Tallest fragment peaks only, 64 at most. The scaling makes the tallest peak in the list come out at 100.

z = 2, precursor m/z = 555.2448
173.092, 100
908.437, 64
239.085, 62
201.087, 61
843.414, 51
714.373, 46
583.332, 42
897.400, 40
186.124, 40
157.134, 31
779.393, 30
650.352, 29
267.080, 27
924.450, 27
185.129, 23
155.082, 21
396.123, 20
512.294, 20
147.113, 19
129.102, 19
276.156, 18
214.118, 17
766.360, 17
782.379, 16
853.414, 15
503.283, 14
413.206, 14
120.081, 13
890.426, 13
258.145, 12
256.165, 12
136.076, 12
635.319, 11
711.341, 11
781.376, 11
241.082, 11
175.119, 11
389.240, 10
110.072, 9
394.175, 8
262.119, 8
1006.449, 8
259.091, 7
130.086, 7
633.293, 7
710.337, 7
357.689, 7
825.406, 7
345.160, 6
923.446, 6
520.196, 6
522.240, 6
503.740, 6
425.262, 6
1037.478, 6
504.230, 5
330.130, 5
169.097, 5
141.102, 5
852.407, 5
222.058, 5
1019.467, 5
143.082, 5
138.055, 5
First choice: CYEMASHLR (90%)
Precursor mass error: -3.9 ppm; Matched intensity: 29%; Cleavages seen: 7 of 8; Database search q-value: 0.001; Organism: Mus musculus
What each peak is:
110.072 → immonium H
136.076 → immonium Y
175.119 → y1
239.085 → a2
267.080 → b2
357.689 → y6²⁺
396.123 → b3
413.206 → y7-H2O²⁺
425.262 → y3
503.740 → y8²⁺
512.294 → y4
583.332 → y5
714.373 → y6
825.406 → y7-H2O
843.414 → y7

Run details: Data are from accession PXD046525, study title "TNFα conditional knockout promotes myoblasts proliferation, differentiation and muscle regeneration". The sample was taken from Mus musculus. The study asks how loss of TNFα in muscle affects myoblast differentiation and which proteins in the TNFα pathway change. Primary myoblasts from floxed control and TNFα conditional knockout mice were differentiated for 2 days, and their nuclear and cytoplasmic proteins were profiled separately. Sample details: material: primary myoblasts; genotype: floxed control (Tnf flox); time: 2 days differentiation; extract: nuclear protein fraction. Peptides were generated by digestion with trypsin. The fragmentation method was HCD, and the measurements were made on Orbitrap Exploris 480.